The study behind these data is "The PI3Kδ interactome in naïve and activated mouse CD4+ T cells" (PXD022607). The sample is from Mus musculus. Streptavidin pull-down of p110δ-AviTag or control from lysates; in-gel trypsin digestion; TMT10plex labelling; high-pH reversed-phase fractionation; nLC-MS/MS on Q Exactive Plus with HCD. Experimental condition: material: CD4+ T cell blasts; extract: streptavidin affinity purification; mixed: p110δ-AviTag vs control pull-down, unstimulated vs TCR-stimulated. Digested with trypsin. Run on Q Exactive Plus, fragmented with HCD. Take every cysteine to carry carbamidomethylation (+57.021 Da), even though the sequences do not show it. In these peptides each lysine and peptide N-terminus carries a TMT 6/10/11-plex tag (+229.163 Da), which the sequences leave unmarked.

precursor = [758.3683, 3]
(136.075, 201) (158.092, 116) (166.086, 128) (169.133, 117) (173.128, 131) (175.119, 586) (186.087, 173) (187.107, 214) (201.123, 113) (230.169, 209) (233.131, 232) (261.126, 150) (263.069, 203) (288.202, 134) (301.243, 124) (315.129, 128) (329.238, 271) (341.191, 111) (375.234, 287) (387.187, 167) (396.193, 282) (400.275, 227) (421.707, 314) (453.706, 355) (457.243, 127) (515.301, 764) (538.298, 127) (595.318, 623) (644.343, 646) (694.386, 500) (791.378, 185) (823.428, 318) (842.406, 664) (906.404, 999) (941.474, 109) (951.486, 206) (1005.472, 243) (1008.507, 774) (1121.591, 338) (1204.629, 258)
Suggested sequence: VADEM(+15.99)DVM(+15.99)LGQEVGYSIR
ID confidence: 0.99
Formula: C93[13C]4H158N23[15N]O34S2
Theoretical neutral mass: 2272.0918 Da
Bond coverage: 17 of 17
Protein's organism: Mus musculus
Precursor neutral mass: 2272.083 Da
Order not fixed by the main ion series: none
Peak identities:
175.12  y1
288.20  y2
375.23  y3
538.30  y4
595.32  y5
694.39  y6
823.43  y7
951.49  y8
1008.51  y9
1121.59  y10
329.24  b1
400.28  b2
515.30  b3
644.34  b4
791.38  b5
906.40  b6
1005.47  b7
158.09  y1-NH3
1204.63  y11-CH4SO
842.41  b6-CH4SO
941.47  b7-CH4SO
301.24  a1
173.13  int(SI-CO)
186.09  int(GQ)
201.12  int(SI)
233.13  int(M(+15.99)L-CO)
261.13  int(M(+15.99)L)
263.07  int(M(+15.99)D)
315.13  int(GQE)
136.08  Imm-Y
230.17  intact tag